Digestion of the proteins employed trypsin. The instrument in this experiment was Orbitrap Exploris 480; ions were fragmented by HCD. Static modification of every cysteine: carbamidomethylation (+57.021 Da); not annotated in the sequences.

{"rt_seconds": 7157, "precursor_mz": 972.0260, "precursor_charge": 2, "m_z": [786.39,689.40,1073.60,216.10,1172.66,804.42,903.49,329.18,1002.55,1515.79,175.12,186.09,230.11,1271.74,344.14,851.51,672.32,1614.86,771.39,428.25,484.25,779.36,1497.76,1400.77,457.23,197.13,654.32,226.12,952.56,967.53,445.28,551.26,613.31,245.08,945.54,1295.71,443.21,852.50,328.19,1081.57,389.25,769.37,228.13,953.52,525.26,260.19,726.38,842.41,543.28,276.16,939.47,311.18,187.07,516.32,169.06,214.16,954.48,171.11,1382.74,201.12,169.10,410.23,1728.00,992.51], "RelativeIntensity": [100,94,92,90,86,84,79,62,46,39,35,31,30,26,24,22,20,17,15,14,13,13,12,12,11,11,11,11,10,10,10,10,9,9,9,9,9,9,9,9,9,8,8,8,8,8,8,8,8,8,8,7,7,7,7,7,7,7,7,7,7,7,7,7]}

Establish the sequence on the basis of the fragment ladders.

Taking the precursor at m/z 972.0260 with its charge of 2+, we get a neutral mass of 1942.037 Da.

y series | from C-terminus | start H2O + H+ (19.018):
y1 175.12: +156.10 = R
y2 276.16: +101.04 = T
y3 389.25: +113.09 = L/I
y? 689.40: +300.15 = a gap, left open
y? 804.42: +115.02 = a gap consistent with D
y? 903.49: +99.07 = V
y? 1002.55: +99.06 = V
y? 1073.60: +71.05 = A
y? 1172.66: +99.06 = V
y? 1271.74: +99.08 = V
y? 1400.77: +129.03 = E
y? 1515.79: +115.02 = D
y? 1614.86: +99.07 = V
Spacing between the final y ion and MH+: 328.18 = a gap, left open

The b series is read from the N-terminus and starts from a proton (1.007):
b2 216.10: +215.09 = a gap that fits N + T, or Q + S (order open)
b3 329.18: +113.08 = L/I
b4 428.25: +99.07 = V
b5 543.28: +115.03 = D
b6 672.32: +129.04 = E
b7 771.39: +99.07 = V

These singly charged ions give only part of the sequence: {215.09}LVDEVVAVV{115.02}{300.15}LTR. Mass does not tell L from I, so L stands for either.

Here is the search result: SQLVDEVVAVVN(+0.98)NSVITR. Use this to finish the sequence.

SQ weighs 215.091, for the gap of 215.09.
N(+0.98) weighs 115.027, for the gap of 115.02.
NSV weighs 300.143, for the gap of 300.15.
Total: 1942.037 Da calculated, 1942.037 Da from the precursor.

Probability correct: 98%
Peaks accounted for: 689.40 is y6, 1073.60 is y10, 216.10 is b2, 1172.66 is y11, 804.42 is y7, 903.49 is y8, 329.18 is b3, 1002.55 is y9, 1515.79 is y14, 175.12 is y1, 1271.74 is y12, 344.14 is VDE internal, 672.32 is b6, 1614.86 is y15, 771.39 is b7, 428.25 is b4, 1400.77 is y13, 457.23 is LVDE internal, 654.32 is b6-H2O, 245.08 is DE internal, 443.21 is VDEV internal, 328.19 is LVD internal, 389.25 is y3, 525.26 is b5-H2O, 543.28 is b5, 276.16 is y2, 311.18 is b3-H2O, 171.11 is VA internal, 1382.74 is y13-H2O, 410.23 is b4-H2O